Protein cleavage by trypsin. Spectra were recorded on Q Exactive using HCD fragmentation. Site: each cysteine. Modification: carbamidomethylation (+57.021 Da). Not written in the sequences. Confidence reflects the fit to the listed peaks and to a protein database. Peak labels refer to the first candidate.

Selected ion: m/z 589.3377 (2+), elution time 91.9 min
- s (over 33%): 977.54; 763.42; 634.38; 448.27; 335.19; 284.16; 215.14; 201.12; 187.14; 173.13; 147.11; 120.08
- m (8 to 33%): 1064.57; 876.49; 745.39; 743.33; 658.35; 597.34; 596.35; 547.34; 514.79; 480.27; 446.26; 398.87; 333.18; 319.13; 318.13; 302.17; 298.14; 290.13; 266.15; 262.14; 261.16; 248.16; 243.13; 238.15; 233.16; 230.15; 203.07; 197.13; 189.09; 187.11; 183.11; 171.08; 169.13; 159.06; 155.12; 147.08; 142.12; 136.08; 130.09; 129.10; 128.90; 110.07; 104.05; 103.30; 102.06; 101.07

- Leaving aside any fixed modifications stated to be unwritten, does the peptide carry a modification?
  No.

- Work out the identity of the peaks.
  {"y7": 763.42, "TL-CO internal": 187.14, "y6": 634.38, "a2": 173.13, "y3": 335.19, "b3-H2O": 284.16, "b2": 201.12, "y1": 147.11, "TL internal": 215.14, "y4": 448.27, "y9": 977.54, "y8": 876.49, "y1-NH3": 130.09, "y1-H2O": 129.10, "y10": 1064.57, "y2": 248.16, "TL-H2O internal": 197.13, "b2-H2O": 183.11, "immonium E": 102.06, "LE internal": 243.13, "ST-H2O internal": 171.08, "y5": 547.34, "y9-H2O++": 480.27, "ST internal": 189.09, "b3": 302.17, "SV internal": 187.11, "y2-H2O": 230.15}

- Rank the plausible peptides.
  LSTLESVLSTK (99%)

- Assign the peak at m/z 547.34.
  The peak at m/z 547.34 is the ion y5, which here means the last 5 residues (VLSTK), charge 1+.

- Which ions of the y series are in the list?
  y1, y2, y3, y4, y5, y6, y7, y8, y9 and y10.

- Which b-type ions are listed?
  b2 and b3.